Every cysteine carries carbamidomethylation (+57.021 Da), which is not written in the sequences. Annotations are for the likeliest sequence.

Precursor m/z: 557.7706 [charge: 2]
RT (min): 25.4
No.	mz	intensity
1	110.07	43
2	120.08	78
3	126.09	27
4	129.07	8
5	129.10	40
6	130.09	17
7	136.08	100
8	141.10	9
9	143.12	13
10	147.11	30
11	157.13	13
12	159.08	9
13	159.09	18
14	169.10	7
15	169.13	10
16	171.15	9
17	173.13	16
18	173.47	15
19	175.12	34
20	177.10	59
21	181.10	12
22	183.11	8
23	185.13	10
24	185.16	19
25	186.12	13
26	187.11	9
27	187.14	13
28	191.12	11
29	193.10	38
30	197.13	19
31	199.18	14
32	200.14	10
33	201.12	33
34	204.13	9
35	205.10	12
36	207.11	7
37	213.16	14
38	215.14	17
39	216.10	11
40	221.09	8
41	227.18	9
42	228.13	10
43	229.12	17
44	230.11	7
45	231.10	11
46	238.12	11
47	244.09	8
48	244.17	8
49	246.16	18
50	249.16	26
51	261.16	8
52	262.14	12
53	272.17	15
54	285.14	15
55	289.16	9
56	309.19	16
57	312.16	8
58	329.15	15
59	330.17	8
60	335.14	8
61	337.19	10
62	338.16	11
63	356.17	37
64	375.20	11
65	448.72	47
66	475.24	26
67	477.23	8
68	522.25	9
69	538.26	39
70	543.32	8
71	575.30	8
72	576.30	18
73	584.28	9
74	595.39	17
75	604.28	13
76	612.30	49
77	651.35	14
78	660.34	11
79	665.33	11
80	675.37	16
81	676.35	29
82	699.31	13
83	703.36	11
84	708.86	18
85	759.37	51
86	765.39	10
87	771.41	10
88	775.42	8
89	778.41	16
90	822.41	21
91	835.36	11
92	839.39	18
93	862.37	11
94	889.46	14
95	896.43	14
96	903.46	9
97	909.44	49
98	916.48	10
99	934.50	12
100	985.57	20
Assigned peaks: 175.12 = y1 +R; 289.16 = y3 +GG; 475.24 = y4 +W; 612.30 = y5 +H; 759.37 = y6 +F; 896.43 = y7 +H; 448.72 = y7²⁺; 522.25 = y8²⁺ +F; 356.17 = b3 +AFH; 338.16 = b3-H2O; 191.12 = a2; 110.07 = Imm-H; 120.08 = Imm-F; 159.09 = Imm-W
What it could be:
1. AFHFHWGGR, probability 99%
Formula: C54H67N17O10; Intensity explained: 24%; Measured neutral mass: 1113.527 Da; Order not fixed by the main ion series: none

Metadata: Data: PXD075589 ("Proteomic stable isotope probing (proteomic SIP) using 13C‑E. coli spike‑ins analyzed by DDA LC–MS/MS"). The sample: organism: mouse gut microbiome with Escherichia coli spike-in; material: feces peptides spiked with E. coli peptides; treatment: 13C-labeled E. coli peptide spike-in; dose: 2 atom% 13C. For digestion, trypsin was used. The instrument in this experiment was Orbitrap Fusion; ions were fragmented by HCD.